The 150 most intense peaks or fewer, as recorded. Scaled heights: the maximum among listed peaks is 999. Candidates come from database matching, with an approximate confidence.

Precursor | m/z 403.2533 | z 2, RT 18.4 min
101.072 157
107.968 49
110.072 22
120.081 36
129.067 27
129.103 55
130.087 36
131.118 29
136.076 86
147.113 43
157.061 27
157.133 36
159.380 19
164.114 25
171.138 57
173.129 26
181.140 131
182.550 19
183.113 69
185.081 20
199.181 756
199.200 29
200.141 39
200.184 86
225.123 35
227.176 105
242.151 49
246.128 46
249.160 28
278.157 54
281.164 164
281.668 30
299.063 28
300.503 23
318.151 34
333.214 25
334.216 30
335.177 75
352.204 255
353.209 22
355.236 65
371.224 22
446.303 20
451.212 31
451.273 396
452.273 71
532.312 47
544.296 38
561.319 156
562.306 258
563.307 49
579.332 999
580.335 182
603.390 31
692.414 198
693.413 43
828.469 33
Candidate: IIQVGNR(+6) [low]; or ILQVGNR(+6) [low]
These differ only by I and L, which have the same mass.
Matched peaks under the best match: imm(Q) = 101.072; y(1)-NH3 = 164.114; y(1) = 181.140; a(2) = 199.181; a(2) M+1 = 200.184; b(2) = 227.176; IQ internal = 242.151; y(2)-NH3 = 278.157; y(3)-NH3 = 335.177; y(3) = 352.204; y(3) M+1 = 353.209; b(3) = 355.236; y(4) = 451.273; y(4) M+1 = 452.273; y(5)-NH3 = 562.306; y(5)-NH3 M+1 = 563.307; y(5) = 579.332; y(5) M+1 = 580.335; y(6) = 692.414; y(6) M+1 = 693.413

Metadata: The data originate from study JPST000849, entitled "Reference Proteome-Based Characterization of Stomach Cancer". Sample: Homo sapiens. Experimental condition: strain: MKN-74; material: cells; health: stomach cancer; fraction: fraction 7. The enzyme used for digestion was trypsin. Recorded with HCD fragmentation (instrument: Q Exactive).